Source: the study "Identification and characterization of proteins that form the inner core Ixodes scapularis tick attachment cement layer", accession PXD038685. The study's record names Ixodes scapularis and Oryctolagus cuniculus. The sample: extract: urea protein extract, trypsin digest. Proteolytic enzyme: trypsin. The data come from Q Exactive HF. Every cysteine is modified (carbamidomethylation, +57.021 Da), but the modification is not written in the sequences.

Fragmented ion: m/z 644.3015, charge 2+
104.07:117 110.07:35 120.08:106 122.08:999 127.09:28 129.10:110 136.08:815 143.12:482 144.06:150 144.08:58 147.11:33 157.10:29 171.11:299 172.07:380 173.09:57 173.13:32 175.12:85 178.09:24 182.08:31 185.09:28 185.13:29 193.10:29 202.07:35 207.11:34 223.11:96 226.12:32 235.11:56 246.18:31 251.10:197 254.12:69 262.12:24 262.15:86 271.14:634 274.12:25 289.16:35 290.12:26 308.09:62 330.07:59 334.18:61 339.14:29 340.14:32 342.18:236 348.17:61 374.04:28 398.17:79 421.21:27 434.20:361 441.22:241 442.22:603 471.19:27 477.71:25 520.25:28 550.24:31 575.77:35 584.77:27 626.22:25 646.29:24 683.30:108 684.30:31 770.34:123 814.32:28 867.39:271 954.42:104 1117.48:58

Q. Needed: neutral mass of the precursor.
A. Computed: 1286.588 Da. Method: (m/z − 1.00728) × 2.

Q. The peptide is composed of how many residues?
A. Peptide length = 11 residues.

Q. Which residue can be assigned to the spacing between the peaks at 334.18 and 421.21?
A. That is a gap of 87.03, so it matches serine (S) (residue mass 87.03).

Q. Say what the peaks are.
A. imm(Y) (136.08); a2 (143.12); b2 (171.11); y1 (175.12); y2 (262.15); b3 (334.18); b4 (421.21); y7²⁺ (434.20); y8²⁺ (477.71); y9-H2O²⁺ (550.24); y5 (683.30); y6 (770.34); y7 (867.39); y8 (954.42); y9 (1117.48)

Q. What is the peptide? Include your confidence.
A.
#1 AVYSPSYEESR - secure

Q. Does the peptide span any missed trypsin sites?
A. No missed cleavages.

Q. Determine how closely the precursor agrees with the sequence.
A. The error is +8.2 ppm relative to the theoretical m/z of 644.2962.

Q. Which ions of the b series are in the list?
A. b2, b3 and b4.

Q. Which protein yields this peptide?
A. Glutathione S-transferase (8030724, B7PSJ8, Ixodes scapularis), residues 114 to 124.